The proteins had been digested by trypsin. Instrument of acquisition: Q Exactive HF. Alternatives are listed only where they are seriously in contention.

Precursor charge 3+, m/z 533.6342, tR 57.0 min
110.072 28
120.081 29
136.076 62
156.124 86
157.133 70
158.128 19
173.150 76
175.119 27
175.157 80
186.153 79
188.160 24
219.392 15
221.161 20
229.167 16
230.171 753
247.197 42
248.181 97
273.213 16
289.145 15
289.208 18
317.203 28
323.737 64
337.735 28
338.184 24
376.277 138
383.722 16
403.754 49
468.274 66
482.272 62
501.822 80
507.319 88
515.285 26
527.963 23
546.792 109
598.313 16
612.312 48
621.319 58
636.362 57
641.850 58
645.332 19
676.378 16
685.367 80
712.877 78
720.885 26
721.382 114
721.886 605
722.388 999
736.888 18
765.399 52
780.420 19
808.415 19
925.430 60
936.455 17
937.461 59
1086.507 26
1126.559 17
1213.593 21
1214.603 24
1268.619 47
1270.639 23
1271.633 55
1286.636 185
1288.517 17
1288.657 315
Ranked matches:
1. [TMT6plex]-SK[TMT6plex]C[Carbamidomethyl]EEMK[TMT6plex], 0.90
Precursor error: +2.0 ppm | Explained intensity: 28% | Backbone bonds with an ion: 6 of 6 | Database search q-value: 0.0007 | Order not shown by the fragments: none
Fragment matches:
- whole tag, 230.171
- a1, 289.208
- b1, 317.203
- b2++, 337.735
- y1, 376.277
- b4++, 482.272
- y2, 507.319
- parent-NH3+++, 527.963
- b5++, 546.792
- b6++, 612.312
- y3, 636.362
- y6++, 641.850
- y4, 765.399
- y5, 925.430